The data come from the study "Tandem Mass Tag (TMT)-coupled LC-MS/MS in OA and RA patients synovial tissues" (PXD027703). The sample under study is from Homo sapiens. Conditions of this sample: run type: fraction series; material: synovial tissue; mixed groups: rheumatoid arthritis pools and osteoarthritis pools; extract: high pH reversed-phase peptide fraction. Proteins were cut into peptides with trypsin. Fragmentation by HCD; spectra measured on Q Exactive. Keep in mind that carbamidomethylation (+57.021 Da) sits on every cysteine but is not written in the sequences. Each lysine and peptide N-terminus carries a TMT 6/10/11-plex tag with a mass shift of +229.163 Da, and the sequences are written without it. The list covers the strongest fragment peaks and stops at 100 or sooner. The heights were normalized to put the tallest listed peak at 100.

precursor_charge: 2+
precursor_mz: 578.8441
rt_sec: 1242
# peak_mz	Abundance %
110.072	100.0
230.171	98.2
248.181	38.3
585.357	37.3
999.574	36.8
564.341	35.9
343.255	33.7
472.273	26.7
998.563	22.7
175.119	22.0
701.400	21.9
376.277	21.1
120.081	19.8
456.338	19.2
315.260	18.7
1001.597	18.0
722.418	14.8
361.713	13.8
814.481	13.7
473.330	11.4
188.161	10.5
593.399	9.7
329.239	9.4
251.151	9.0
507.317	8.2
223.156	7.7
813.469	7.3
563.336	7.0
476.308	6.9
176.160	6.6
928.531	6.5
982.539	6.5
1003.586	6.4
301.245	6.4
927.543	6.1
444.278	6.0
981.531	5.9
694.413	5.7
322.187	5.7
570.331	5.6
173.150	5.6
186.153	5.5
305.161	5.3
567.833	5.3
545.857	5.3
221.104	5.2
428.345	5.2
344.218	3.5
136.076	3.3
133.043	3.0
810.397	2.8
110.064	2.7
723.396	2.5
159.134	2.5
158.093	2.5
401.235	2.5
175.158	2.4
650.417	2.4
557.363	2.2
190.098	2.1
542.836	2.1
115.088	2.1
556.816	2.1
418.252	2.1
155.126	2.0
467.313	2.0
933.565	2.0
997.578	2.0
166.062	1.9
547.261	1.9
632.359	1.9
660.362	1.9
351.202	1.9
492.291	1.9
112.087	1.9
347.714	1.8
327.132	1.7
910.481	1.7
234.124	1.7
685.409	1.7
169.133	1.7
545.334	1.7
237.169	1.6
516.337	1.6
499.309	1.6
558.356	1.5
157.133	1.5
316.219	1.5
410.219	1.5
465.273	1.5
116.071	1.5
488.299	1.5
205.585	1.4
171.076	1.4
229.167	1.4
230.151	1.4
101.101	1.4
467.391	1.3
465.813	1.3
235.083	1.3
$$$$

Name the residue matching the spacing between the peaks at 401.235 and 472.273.
Between the peaks lies a gap of 71.038, matching alanine (A), for which the residue mass is 71.037.

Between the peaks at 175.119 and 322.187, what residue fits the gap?
Gap: 147.068 | Match: phenylalanine (F) | Residue mass: 147.068

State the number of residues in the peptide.
8 residues in total.

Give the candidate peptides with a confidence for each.
NGAIHIFR [high, 98%]

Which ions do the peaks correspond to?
[(110.072, "immonium H"), (112.087, "immonium R-NH3"), (120.081, "immonium F"), (158.093, "y1-NH3"), (175.119, "y1"), (230.171, "tag ion"), (305.161, "y2-NH3"), (316.219, "a1"), (322.187, "y2"), (344.218, "b1"), (361.713, "b5^2"), (401.235, "b2"), (418.252, "b6^2"), (444.278, "a3"), (472.273, "b3"), (557.363, "a4"), (570.331, "p-NH3^2"), (585.357, "b4"), (685.409, "y5"), (722.418, "b5"), (813.469, "y7")]

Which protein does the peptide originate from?
Periostin (POSTN, Q15063), residues 482 to 489.

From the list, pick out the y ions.
y1, y2, y5 and y7.

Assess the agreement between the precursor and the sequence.
The m/z should be 578.8431 in theory, so the error is +1.8 ppm.